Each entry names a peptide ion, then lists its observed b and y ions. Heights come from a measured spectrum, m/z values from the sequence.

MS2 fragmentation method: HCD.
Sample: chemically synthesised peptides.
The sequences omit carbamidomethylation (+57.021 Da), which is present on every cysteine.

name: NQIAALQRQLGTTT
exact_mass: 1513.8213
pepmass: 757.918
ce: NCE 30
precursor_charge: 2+
peaks:
  - [120.066, 2, "y1"]
  - [221.113, 14, "y2"]
  - [243.109, 100, "b2"]
  - [322.161, 1, "y3"]
  - [356.193, 41, "b3"]
  - [427.230, 13, "b4"]
  - [448.259, 1, "b8(2+)"]
  - [492.266, 2, "y5"]
  - [498.267, 8, "b5"]
  - [512.288, 4, "b9(2+)"]
  - [568.830, 2, "b10(2+)"]
  - [597.341, 2, "b11(2+)"]
  - [611.351, 3, "b6"]
  - [776.426, 9, "y7"]
  - [895.511, 5, "b8"]
  - [904.485, 13, "y8"]
  - [1017.569, 13, "y9"]
  - [1023.569, 6, "b9"]
  - [1088.606, 20, "y10"]
  - [1136.653, 12, "b10"]
  - [1159.643, 40, "y11"]
  - [1193.675, 5, "b11"]
  - [1272.727, 18, "y12"]
  - [1294.723, 3, "b12"]

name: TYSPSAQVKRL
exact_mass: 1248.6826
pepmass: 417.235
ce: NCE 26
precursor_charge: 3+
peaks:
  - [132.102, 3, "y1"]
  - [265.118, 14, "b2"]
  - [288.203, 4, "y2"]
  - [352.150, 1, "b3"]
  - [357.735, 2, "y6(2+)"]
  - [401.251, 9, "y7(2+)"]
  - [416.298, 5, "y3"]
  - [449.777, 52, "y8(2+)"]
  - [493.293, 100, "y9(2+)"]
  - [515.366, 6, "y4"]
  - [574.825, 8, "y10(2+)"]
  - [643.425, 9, "y5"]
  - [714.462, 8, "y6"]
  - [801.494, 16, "y7"]
  - [898.547, 3, "y8"]

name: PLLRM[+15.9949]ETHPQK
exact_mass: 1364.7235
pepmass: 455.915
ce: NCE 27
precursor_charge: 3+
peaks:
  - [147.113, 19, "y1"]
  - [211.144, 15, "b2"]
  - [240.668, 3, "b4(2+)"]
  - [255.145, 4, "y4(2+)"]
  - [275.171, 4, "y2"]
  - [305.669, 8, "y5(2+)"]
  - [372.224, 68, "y3"]
  - [378.707, 4, "b6(2+)"]
  - [429.231, 12, "b7(2+)"]
  - [497.761, 38, "b8(2+)"]
  - [509.283, 5, "y4"]
  - [521.759, 4, "y8(2+)"]
  - [578.301, 100, "y9(2+)"]
  - [610.331, 31, "y5"]
  - [634.843, 95, "y10(2+)"]
  - [756.407, 9, "b6"]
  - [857.455, 11, "b7"]
  - [994.514, 7, "b8"]

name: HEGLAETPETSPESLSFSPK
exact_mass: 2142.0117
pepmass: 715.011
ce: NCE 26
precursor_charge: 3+
peaks:
  - [147.113, 4, "y1"]
  - [244.166, 12, "y2"]
  - [267.109, 4, "b2"]
  - [331.198, 4, "y3"]
  - [437.214, 8, "b4"]
  - [496.258, 80, "y9(2+)"]
  - [508.251, 12, "b5"]
  - [533.246, 12, "b10(2+)"]
  - [539.774, 20, "y10(2+)"]
  - [565.298, 20, "y5"]
  - [637.294, 32, "b6"]
  - [703.346, 76, "y13(2+)"]
  - [738.342, 88, "b7"]
  - [765.414, 20, "y7"]
  - [894.457, 12, "y8"]
  - [964.437, 28, "b9"]
  - [991.509, 100, "y9"]
  - [1065.485, 4, "b10"]
  - [1078.542, 20, "y10"]
  - [1152.517, 20, "b11"]
  - [1179.589, 20, "y11"]

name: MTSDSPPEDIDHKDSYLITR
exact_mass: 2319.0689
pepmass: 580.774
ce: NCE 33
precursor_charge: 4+
peaks:
  - [175.119, 12, "y1"]
  - [233.095, 21, "b2"]
  - [276.167, 8, "y2"]
  - [389.251, 21, "y3"]
  - [498.280, 8, "y8(2+)"]
  - [502.335, 15, "y4"]
  - [522.186, 13, "b5"]
  - [566.809, 41, "y9(2+)"]
  - [567.953, 13, "y14(3+)"]
  - [600.304, 63, "y15(3+)"]
  - [624.323, 7, "y10(2+)"]
  - [665.398, 5, "y5"]
  - [680.865, 9, "y11(2+)"]
  - [738.378, 21, "y12(2+)"]
  - [752.430, 22, "y6"]
  - [802.899, 22, "y13(2+)"]
  - [851.426, 100, "y14(2+)"]
  - [867.457, 31, "y7"]
  - [899.952, 61, "y15(2+)"]
  - [943.468, 17, "y16(2+)"]
  - [995.552, 13, "y8"]
  - [1000.982, 6, "y17(2+)"]
  - [1132.611, 17, "y9"]
  - [1247.638, 6, "y10"]

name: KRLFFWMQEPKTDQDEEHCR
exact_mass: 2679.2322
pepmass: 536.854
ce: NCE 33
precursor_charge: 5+
peaks:
  - [175.119, 79, "y1"]
  - [236.608, 41, "y3(2+)"]
  - [273.182, 6, "b4(2+)"]
  - [285.203, 8, "b2"]
  - [301.129, 14, "y4(2+)"]
  - [335.150, 57, "y2"]
  - [337.186, 3, "b7(3+)"]
  - [346.716, 13, "b5(2+)"]
  - [365.650, 13, "y5(2+)"]
  - [398.287, 6, "b3"]
  - [423.164, 10, "y6(2+)"]
  - [439.755, 19, "b6(2+)"]
  - [472.209, 100, "y3"]
  - [487.193, 16, "y7(2+)"]
  - [505.276, 19, "b7(2+)"]
  - [531.618, 11, "b12(3+)"]
  - [544.707, 16, "y8(2+)"]
  - [545.356, 27, "b4"]
  - [557.906, 10, "y13(3+)"]
  - [569.305, 11, "b8(2+)"]
  - [595.231, 37, "y9(2+)"]
  - [601.251, 30, "y4"]
  - [601.586, 35, "y14(3+)"]
  - [633.826, 8, "b9(2+)"]
  - [659.278, 22, "y10(2+)"]
  - [663.612, 6, "y15(3+)"]
  - [692.424, 24, "b5"]
  - [707.804, 90, "y11(2+)"]
  - [730.294, 19, "y5"]
  - [772.326, 8, "y12(2+)"]
  - [836.355, 8, "y13(2+)"]
  - [845.321, 14, "y6"]
  - [878.504, 10, "b6"]
  - [901.875, 16, "y14(2+)"]
  - [973.379, 8, "y7"]
  - [1009.544, 5, "b7"]
  - [1088.406, 5, "y8"]
  - [1189.454, 8, "y9"]

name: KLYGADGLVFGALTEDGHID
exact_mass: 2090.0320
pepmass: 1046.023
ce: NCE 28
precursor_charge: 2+
peaks:
  - [242.186, 7, "b2"]
  - [384.188, 14, "y3"]
  - [405.250, 8, "b3"]
  - [441.209, 26, "y4"]
  - [462.271, 7, "b4"]
  - [533.308, 17, "b5"]
  - [556.236, 14, "y5"]
  - [648.335, 41, "b6"]
  - [685.279, 11, "y6"]
  - [786.326, 17, "y7"]
  - [818.441, 26, "b8"]
  - [899.411, 17, "y8"]
  - [917.509, 43, "b9"]
  - [922.963, 100, "b18(2+)"]
  - [979.505, 64, "b19(2+)"]
  - [1027.469, 47, "y10"]
  - [1064.578, 20, "b10"]
  - [1174.537, 41, "y11"]
  - [1192.636, 8, "b12"]
  - [1273.606, 15, "y12"]
  - [1305.720, 13, "b13"]
  - [1443.711, 11, "y14"]
  - [1558.738, 7, "y15"]